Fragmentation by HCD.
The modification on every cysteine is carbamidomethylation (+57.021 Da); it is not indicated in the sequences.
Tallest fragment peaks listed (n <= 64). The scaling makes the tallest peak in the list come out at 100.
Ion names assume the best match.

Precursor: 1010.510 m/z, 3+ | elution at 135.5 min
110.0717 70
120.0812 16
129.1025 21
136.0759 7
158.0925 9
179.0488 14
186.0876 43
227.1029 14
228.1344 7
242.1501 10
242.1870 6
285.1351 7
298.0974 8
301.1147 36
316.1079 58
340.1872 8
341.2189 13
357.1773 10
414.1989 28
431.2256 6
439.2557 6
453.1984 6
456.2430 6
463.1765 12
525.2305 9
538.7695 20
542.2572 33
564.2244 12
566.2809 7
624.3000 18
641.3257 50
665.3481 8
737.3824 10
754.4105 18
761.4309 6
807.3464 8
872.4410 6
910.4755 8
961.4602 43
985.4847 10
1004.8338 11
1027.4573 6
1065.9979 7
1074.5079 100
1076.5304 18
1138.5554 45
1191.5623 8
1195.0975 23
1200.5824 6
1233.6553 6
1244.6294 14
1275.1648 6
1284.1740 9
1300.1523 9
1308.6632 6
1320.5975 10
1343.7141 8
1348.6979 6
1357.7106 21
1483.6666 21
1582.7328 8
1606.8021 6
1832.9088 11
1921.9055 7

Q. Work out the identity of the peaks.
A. 179.05 [y1 +C] | 316.11 [y2 +H] | 463.18 [y3 +F] | 564.22 [y4 +T] | 807.35 [y7 +GSV] | 1076.53 [y9 +LR] | 538.77 [y9^2] | 1191.56 [y10 +D] | 1320.60 [y11 +E] | 1483.67 [y12 +Y] | 1582.73 [y13 +V] | 1921.91 [y16 +PEL] | 961.46 [y16^2] | 1074.51 [y18^2 +PE] | 1138.56 [y19^2 +K] | 1195.10 [y20^2 +L] | 1244.63 [y21^2 +V] | 1308.66 [y22^2 +Q] | 910.48 [y23^3 +L] | 186.09 [b2 +NA] | 301.11 [b3 +D] | 414.20 [b4 +L] | 542.26 [b5 +Q] | 641.33 [b6 +V] | 754.41 [b7 +L] | 1233.66 [b22^2] | 1284.17 [b23^2 +T] | 1357.71 [b24^2 +F] | 298.10 [y2-H2O] | 1066.00 [y18-NH3^2] | 1300.15 [y22-NH3^2] | 525.23 [b5-NH3] | 624.30 [b6-NH3] | 737.38 [b7-NH3] | 1275.16 [b23-H2O^2] | 1348.70 [b24-H2O^2] | 158.09 [a2] | 1004.83 [prec-NH3^3] | 227.10 [PE internal] | 228.13 [QV internal] | 242.15 [LQ internal] | 242.19 [LK internal] | 285.14 [FH internal] | 340.19 [PEL internal] | 341.22 [LQV internal] | 357.18 [DLQ internal] | 439.26 [PELV internal] | 453.20 [PEPE internal] | 456.24 [DLQV internal] | 566.28 [PEPEL internal] | 665.35 [PEPELV internal] | 110.07 [imm(H)] | 120.08 [imm(F)] | 136.08 [imm(Y)]

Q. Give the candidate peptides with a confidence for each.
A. NADLQVLKPEPELVYEDLRGSVTFHC (high, 99%)